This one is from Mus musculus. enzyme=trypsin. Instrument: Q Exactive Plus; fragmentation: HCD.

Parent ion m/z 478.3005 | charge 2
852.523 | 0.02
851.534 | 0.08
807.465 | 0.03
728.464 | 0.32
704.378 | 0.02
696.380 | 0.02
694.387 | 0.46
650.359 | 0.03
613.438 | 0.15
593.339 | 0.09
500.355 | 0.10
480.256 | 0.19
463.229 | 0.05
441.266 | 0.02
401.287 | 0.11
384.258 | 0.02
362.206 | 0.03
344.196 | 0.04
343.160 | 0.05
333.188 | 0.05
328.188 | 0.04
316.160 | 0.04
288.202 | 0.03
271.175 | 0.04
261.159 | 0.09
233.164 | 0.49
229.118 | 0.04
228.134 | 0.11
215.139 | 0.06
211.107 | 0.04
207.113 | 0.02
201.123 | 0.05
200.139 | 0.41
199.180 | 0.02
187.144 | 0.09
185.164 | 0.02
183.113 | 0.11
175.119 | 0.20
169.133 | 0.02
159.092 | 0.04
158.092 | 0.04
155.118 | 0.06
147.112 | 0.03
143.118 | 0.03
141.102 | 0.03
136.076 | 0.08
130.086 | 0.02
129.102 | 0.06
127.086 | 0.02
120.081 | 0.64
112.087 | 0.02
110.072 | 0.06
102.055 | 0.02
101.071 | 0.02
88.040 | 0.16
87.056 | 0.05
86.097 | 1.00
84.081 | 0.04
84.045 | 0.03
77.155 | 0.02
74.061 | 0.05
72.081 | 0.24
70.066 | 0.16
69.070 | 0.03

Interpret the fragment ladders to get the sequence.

A neutral mass of 954.586 Da follows from the precursor at m/z 478.3005 with charge 2+.

y series (read from the C-terminus; start 19.018, water plus a proton):
y1 175.119: +156.101 = R
y2 288.202: +113.083 = L/I
y3 401.287: +113.085 = L/I
y4 500.355: +99.068 = V
y5 613.438: +113.083 = L/I
y6 728.464: +115.026 = D
Intact peptide (MH+) less the final y ion: 227.13 = possibly A + R, or L/I + N, or Q + V

b series, N-terminal residue first, counted from a proton (1.007):
b2 228.134: +227.127 = possibly A + R, or L/I + N, or Q + V
b3 343.160: +115.026 = D

Sequence with mass gaps: [gap 227.127]DLVLLR. L = Leu or Ile.

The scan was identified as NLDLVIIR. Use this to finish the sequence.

The gap of 227.127 is NL, calculated 227.127.
Calculated mass 954.586 Da; observed 954.586 Da.

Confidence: high, 99%
Labelled peaks: [(86.097, "L/I immonium"), (200.139, "a_2"), (728.464, "y_6"), (72.081, "V immonium"), (175.119, "y_1"), (88.040, "D immonium"), (613.438, "y_5"), (228.134, "b_2"), (401.287, "y_3"), (500.355, "y_4"), (201.123, "LD-28 internal"), (87.056, "a_1"), (343.160, "b_3"), (328.188, "DLV internal"), (229.118, "LD internal"), (158.092, "y_1-17"), (211.107, "b_2-17"), (271.175, "y_2-17"), (288.202, "y_2"), (112.087, "R-17 immonium"), (441.266, "LDLV internal"), (384.258, "y_3-17")]